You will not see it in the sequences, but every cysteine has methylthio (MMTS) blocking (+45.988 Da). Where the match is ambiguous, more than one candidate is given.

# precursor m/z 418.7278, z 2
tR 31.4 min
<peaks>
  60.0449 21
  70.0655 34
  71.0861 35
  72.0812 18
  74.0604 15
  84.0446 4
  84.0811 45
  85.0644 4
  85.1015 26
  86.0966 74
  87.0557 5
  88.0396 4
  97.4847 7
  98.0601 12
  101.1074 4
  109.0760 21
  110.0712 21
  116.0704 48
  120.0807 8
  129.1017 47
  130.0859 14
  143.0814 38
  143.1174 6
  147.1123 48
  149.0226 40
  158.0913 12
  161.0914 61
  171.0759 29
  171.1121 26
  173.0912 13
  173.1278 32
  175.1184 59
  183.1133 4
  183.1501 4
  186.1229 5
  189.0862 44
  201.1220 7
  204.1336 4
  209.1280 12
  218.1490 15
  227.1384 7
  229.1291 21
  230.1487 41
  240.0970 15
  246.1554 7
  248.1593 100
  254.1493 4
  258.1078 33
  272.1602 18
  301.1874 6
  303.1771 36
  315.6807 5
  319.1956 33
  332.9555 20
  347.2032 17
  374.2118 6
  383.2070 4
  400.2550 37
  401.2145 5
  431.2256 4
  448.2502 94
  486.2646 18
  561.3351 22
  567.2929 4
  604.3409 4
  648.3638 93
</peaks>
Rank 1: STSITTAR
Estimated probability: 99%
Competing matches: n/a
Chemical formula: C33H61N11O14; Precursor mass error: +1.3 ppm; Share of listed intensity explained: 39%; Bonds covered: 6 of 7; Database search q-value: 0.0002; Precursor neutral mass: 835.441 Da
Explained peaks: 60.0449 is a1, 74.0604 is Imm-T, 86.0966 is Imm-L/I, 158.0913 is y1-NH3, 161.0914 is a2, 171.0759 is b2-H2O, 175.1184 is y1, 189.0862 is b2, 229.1291 is y2-NH3, 246.1554 is y2, 258.1078 is b3-H2O, 315.6807 is y6-H2O++, 347.2032 is y3, 431.2256 is y4-NH3, 448.2502 is y4, 561.3351 is y5, 648.3638 is y6

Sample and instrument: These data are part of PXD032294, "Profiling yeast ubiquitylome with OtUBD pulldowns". Organism of origin: Saccharomyces cerevisiae. Recorded for this sample: material: whole cell lysate, affinity pulldown eluate; medium: YPD; time: mid-exponential phase. Digestion protease: trypsin. Instrument of acquisition: Q Exactive.